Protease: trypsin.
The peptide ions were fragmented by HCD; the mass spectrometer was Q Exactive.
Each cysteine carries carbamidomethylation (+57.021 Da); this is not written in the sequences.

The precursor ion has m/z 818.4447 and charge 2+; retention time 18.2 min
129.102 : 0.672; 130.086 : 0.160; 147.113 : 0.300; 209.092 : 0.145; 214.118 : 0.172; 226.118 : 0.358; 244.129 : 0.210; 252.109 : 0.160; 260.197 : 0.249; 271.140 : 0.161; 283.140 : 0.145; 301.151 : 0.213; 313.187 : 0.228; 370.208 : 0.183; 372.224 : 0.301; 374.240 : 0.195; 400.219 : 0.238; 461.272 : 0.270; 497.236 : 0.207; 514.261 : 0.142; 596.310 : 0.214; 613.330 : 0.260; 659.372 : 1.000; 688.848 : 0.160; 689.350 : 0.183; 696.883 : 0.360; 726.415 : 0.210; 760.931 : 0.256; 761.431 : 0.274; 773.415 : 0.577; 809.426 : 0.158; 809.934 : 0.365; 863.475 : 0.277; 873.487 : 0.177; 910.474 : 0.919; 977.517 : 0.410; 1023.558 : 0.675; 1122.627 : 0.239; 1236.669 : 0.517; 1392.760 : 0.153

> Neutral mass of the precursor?
Taking the proton mass 1.00728 off the m/z and then multiplying by 2 gives 1634.875 Da.

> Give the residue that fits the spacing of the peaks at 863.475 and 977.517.
A gap of 114.042 fits asparagine (N), residue mass 114.043.

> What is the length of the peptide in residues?
A total of 15 residues.

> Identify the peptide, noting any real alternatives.
DKGVNVIHNPTSNLK
Probability correct: 99%

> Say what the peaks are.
{"y1-H2O": 129.102, "y1-NH3": 130.086, "y1": 147.113, "int. VN": 214.118, "b2-H2O": 226.118, "b2": 244.129, "int. HN": 252.109, "y2": 260.197, "int. GVN": 271.140, "b3-H2O": 283.140, "b3": 301.151, "int. VNV": 313.187, "int. GVNV": 370.208, "a4": 372.224, "y3": 374.240, "b4": 400.219, "y4": 461.272, "b5-NH3": 497.236, "b5": 514.261, "b6": 613.330, "y6": 659.372, "b13++": 688.848, "b13++ iso1": 689.350, "y13++": 696.883, "b7": 726.415, "y14++": 760.931, "y14++ iso1": 761.431, "y7": 773.415, "precursor-NH3++": 809.934, "b8": 863.475, "y8": 910.474, "b9": 977.517, "y9": 1023.558, "y10": 1122.627, "y11": 1236.669, "y13": 1392.760}

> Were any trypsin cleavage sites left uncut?
n = 1; after K2.